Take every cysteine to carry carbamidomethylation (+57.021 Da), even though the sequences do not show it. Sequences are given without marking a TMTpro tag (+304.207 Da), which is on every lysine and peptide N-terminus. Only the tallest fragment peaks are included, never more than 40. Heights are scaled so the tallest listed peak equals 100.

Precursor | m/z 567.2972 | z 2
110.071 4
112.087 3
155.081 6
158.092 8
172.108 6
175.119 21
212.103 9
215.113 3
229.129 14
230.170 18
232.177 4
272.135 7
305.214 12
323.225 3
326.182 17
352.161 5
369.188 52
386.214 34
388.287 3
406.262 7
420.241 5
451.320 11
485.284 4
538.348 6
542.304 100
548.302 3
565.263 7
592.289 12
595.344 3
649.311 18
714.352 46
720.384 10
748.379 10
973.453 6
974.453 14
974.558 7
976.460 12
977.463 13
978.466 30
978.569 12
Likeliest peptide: DGDGVPGGR 99%
Modified residues: only the fixed ones | Molecular formula: C40[13C]7H77N13[15N]2O17 | Theoretical neutral mass: 1132.5797 Da | Bond coverage: 5 of 8 | Organism: Mus musculus | Measured neutral mass: 1132.580 Da | Residues whose order the peaks leave open: G2-D3, P6-G8
Marked peaks: [(112.087, "imm. R-NH3"), (155.081, "internal PG"), (158.092, "y1-NH3"), (175.119, "y1"), (212.103, "internal PGG"), (215.113, "y2-NH3"), (272.135, "y3-NH3"), (305.214, "whole tag"), (369.188, "y4-NH3"), (386.214, "y4"), (420.241, "b1"), (485.284, "y5"), (542.304, "y6"), (592.289, "b3"), (649.311, "b4"), (714.352, "y8"), (720.384, "a5"), (748.379, "b5")]

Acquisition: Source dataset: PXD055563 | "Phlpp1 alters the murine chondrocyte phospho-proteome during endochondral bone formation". The sample was prepared from Mus musculus. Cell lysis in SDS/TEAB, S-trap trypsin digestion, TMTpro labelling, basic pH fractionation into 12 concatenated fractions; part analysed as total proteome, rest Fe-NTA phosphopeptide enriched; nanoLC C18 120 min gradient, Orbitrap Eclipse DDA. Sample conditions: material: chondrocytes; extract: total protein (unenriched); fraction: 08. Proteins were subjected to digestion with trypsin.